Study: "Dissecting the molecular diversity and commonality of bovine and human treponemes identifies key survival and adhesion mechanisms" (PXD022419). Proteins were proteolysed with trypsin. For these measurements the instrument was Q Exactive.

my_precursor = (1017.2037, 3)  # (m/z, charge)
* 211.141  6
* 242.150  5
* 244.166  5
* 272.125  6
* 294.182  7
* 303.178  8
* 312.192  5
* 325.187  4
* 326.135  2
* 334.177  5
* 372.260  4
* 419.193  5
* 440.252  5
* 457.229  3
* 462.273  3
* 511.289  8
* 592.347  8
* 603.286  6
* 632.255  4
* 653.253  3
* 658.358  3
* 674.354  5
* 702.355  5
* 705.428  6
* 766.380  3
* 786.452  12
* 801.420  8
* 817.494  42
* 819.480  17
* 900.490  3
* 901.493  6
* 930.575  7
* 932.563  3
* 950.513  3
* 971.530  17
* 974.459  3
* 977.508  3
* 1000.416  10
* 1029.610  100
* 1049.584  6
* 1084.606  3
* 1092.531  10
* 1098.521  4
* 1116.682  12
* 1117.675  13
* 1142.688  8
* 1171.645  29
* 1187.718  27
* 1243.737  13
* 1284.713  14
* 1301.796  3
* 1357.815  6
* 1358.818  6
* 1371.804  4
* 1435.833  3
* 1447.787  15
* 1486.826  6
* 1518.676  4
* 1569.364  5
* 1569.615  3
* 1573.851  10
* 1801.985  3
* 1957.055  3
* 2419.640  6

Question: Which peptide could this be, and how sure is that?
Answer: AEAPLTQAYFGVDLSDQTLPINLGYKPK [99%]

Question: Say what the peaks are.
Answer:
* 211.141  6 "n/a"
* 242.150  5 "n/a"
* 244.166  5 "y2"
* 272.125  6 "b3"
* 294.182  7 "internal PLT-H2O"
* 303.178  8 "n/a"
* 312.192  5 "internal PLT"
* 325.187  4 "internal PIN"
* 326.135  2 "n/a"
* 334.177  5 "internal LGY"
* 372.260  4 "y3"
* 419.193  5 "internal FGVD"
* 440.252  5 "internal PLTQ"
* 457.229  3 "n/a"
* 462.273  3 "internal LGYK"
* 511.289  8 "internal PLTQA"
* 592.347  8 "y5"
* 603.286  6 "n/a"
* 632.255  4 "n/a"
* 653.253  3 "n/a"
* 658.358  3 "internal PINLGY"
* 674.354  5 "internal PLTQAY"
* 702.355  5 "n/a"
* 705.428  6 "y6"
* 766.380  3 "n/a"
* 786.452  12 "n/a"
* 801.420  8 "n/a"
* 817.494  42 "n/a"
* 819.480  17 "y7"
* 900.490  3 "n/a"
* 901.493  6 "y16(2+)"
* 930.575  7 "n/a"
* 932.563  3 "y8"
* 950.513  3 "y26(3+)"
* 971.530  17 "n/a"
* 974.459  3 "n/a"
* 977.508  3 "n/a"
* 1000.416  10 "n/a"
* 1029.610  100 "y9"
* 1049.584  6 "n/a"
* 1084.606  3 "n/a"
* 1092.531  10 "b10"
* 1098.521  4 "n/a"
* 1116.682  12 "n/a"
* 1117.675  13 "n/a"
* 1142.688  8 "y10"
* 1171.645  29 "n/a"
* 1187.718  27 "n/a"
* 1243.737  13 "y11"
* 1284.713  14 "n/a"
* 1301.796  3 "n/a"
* 1357.815  6 "n/a"
* 1358.818  6 "n/a"
* 1371.804  4 "y12"
* 1435.833  3 "n/a"
* 1447.787  15 "n/a"
* 1486.826  6 "y13"
* 1518.676  4 "n/a"
* 1569.364  5 "n/a"
* 1569.615  3 "n/a"
* 1573.851  10 "y14"
* 1801.985  3 "y16"
* 1957.055  3 "n/a"
* 2419.640  6 "n/a"
Further peaks fit a co-eluting peptide: LQESQYISLAVVVGQDQR/2 at m/z 1017.04, with b2 242.150, y2 303.178, y5 603.286, y6 702.355, y7 801.420, y8 900.490, y9 971.530, y10 1084.606, y11 1171.645, y13 1447.787